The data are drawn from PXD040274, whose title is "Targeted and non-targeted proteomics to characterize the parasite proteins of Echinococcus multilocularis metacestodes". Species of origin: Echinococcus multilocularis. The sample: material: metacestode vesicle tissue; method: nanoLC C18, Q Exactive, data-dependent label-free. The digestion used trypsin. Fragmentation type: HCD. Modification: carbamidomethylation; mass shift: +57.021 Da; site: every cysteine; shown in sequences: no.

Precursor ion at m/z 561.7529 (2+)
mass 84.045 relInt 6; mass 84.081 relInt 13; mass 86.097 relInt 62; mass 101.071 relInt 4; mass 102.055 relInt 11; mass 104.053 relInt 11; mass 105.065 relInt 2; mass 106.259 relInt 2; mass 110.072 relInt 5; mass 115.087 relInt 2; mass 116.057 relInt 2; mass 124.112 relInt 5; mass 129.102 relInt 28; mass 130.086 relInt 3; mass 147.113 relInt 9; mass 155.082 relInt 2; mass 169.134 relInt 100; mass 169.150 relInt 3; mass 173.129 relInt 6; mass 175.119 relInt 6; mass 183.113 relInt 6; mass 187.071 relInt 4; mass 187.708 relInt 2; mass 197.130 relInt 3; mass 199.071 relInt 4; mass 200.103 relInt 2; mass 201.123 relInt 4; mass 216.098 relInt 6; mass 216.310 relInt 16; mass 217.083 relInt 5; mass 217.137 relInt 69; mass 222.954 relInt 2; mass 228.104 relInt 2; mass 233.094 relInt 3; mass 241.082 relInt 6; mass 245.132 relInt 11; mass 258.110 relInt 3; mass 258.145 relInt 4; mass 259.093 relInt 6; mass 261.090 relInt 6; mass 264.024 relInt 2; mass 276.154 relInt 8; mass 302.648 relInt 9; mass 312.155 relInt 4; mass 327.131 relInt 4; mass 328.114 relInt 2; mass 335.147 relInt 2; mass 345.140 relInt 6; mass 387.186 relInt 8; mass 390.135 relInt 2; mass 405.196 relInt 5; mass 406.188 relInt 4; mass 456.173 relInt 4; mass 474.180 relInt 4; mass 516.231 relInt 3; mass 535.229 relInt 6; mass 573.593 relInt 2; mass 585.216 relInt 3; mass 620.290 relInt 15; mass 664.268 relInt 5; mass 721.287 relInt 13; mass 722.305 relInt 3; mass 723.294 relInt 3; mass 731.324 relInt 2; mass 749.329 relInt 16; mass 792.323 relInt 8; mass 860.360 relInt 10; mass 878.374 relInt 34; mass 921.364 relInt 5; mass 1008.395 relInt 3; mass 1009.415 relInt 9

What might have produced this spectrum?
LMEESQEEK
Est. probability: 0.99

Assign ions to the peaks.
147.113 → y_1
276.154 → y_2
405.196 → y_3
620.290 → y_5
749.329 → y_6
878.374 → y_7
1009.415 → y_8
245.132 → b_2
129.102 → y_1-H2O
130.086 → y_1-NH3
258.145 → y_2-H2O
387.186 → y_3-H2O
516.231 → y_4-NH3
731.324 → y_6-H2O
860.360 → y_7-H2O
217.137 → a_2
199.071 → int(ES-H2O)
216.098 → int(SQ)
217.083 → int(ES)
233.094 → int(ME-CO)
241.082 → int(EE-H2O)
258.110 → int(QE)
259.093 → int(EE)
261.090 → int(ME)
327.131 → int(ESQ-H2O)
345.140 → int(ESQ)
390.135 → int(MEE)
474.180 → int(EESQ)
84.045 → imm(E-H2O)
84.081 → imm(K-NH3)
86.097 → imm(L/I)
101.071 → imm(Q)
102.055 → imm(E)
104.053 → imm(M)

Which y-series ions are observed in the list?
y1, y2, y3, y5, y6, y7 and y8.